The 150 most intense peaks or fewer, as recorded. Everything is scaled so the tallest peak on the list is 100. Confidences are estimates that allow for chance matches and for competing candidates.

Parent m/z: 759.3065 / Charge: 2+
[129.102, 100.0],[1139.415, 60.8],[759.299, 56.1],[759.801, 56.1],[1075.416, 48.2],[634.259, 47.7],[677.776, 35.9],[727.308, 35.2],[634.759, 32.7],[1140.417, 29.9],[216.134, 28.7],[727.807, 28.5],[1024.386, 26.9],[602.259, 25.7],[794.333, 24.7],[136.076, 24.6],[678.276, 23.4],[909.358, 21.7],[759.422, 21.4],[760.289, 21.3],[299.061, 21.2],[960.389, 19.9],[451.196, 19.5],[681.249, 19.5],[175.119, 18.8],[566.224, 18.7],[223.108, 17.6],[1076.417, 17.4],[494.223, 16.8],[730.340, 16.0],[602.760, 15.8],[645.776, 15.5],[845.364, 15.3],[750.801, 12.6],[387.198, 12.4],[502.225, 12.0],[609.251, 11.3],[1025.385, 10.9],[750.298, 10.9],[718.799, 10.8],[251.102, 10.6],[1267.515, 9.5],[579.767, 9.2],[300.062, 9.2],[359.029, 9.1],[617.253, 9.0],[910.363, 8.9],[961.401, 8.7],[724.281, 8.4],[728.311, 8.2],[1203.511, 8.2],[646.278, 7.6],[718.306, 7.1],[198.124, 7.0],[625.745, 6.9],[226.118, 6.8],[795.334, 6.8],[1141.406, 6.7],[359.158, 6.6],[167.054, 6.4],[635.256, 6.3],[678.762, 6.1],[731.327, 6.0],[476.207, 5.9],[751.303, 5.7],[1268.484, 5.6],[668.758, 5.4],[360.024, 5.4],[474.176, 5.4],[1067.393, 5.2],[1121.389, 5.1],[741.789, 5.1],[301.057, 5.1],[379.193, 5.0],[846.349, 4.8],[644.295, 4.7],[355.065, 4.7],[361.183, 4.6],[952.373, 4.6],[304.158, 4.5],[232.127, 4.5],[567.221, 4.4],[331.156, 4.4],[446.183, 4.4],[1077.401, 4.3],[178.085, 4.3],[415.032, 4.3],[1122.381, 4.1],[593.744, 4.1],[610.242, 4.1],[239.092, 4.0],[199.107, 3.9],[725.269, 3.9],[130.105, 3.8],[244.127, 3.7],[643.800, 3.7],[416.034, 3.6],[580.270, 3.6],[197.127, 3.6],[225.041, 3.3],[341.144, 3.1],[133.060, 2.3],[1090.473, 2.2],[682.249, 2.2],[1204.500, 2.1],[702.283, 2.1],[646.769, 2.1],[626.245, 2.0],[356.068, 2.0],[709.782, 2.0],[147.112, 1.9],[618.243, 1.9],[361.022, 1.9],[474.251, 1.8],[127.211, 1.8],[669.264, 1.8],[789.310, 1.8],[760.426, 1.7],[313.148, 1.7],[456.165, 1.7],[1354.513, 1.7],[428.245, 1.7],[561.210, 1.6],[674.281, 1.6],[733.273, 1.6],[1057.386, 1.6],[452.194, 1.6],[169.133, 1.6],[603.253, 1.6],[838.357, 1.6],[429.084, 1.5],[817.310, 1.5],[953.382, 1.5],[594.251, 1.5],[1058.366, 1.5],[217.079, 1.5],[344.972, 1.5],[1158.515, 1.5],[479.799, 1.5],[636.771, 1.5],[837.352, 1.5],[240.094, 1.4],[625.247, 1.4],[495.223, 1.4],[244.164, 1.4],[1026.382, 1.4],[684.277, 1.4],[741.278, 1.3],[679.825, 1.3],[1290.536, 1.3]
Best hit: YSKDDDLDDM(ox)ER - 99%
PTMs: oxidation on M10
Calculated mass: 1516.5988 Da
Share of listed intensity explained: 62%
Source protein: Transmembrane 9 superfamily member (TM9SF3, A0A2B4RYX0)
Species: Stylophora pistillata
Observed mass: 1516.598 Da
Residues whose order the peaks leave open: none
Fragment assignments: 136.076 -> Y immonium, 175.119 -> y1+, 198.124 -> internal SK-H2O, 216.134 -> internal SK, 223.108 -> a2+, 244.127 -> internal KD, 251.102 -> b2+, 304.158 -> y2+, 359.158 -> internal KDD, 361.183 -> b3-H2O+, 379.193 -> b3+, 387.198 -> y3-CH4SO+, 446.183 -> y7-H2O++, 451.196 -> y3+, 476.207 -> b4-H2O+, 494.223 -> b4+, 495.223 -> b4+ 13C, 502.225 -> y4-CH4SO+, 561.210 -> y9-H2O++, 566.224 -> y4+, 602.259 -> y10-CH4SO++, 602.760 -> y10-CH4SO++ 13C, 609.251 -> b5+, 617.253 -> y5-CH4SO+, 625.247 -> y10-H2O++, 625.745 -> y10-NH3++, 626.245 -> y10-NH3++ 13C, 634.259 -> y10++, 634.759 -> y10++ 13C, 635.256 -> y10++ 13C2, 645.776 -> y11-CH4SO++, 646.278 -> y11-CH4SO++ 13C, 677.776 -> y11++, 678.276 -> y11++ 13C, 681.249 -> y5+, 682.249 -> y5+ 13C, 724.281 -> b6+, 727.308 -> parent-CH4SO++, 727.807 -> parent-CH4SO++ 13C, 728.311 -> parent-CH4SO++ 13C2, 730.340 -> y6-CH4SO+, 750.298 -> parent-H2O++, 750.801 -> parent-NH3++, 751.303 -> parent-NH3++ 13C, 794.333 -> y6+, 795.334 -> y6+ 13C, 837.352 -> b7+, 845.364 -> y7-CH4SO+, 909.358 -> y7+, 910.363 -> y7+ 13C, 960.389 -> y8-CH4SO+, 1024.386 -> y8+, 1025.385 -> y8+ 13C, 1026.382 -> y8+ 13C2, 1075.416 -> y9-CH4SO+, 1076.417 -> y9-CH4SO+ 13C, 1121.389 -> y9-H2O+, 1139.415 -> y9+, 1140.417 -> y9+ 13C, 1203.511 -> y10-CH4SO+, 1267.515 -> y10+, 1290.536 -> y11-CH4SO+

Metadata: The sample was sourced from Stylophora pistillata. Recorded for this sample: material: whole body tissue; treatment: seawater pCO2 ~480 ppm (control); time: 62 days; medium: seawater at 28 C; method: Q Exactive HF, label-free. The digest was prepared with trypsin. The spectra were recorded with HCD fragmentation.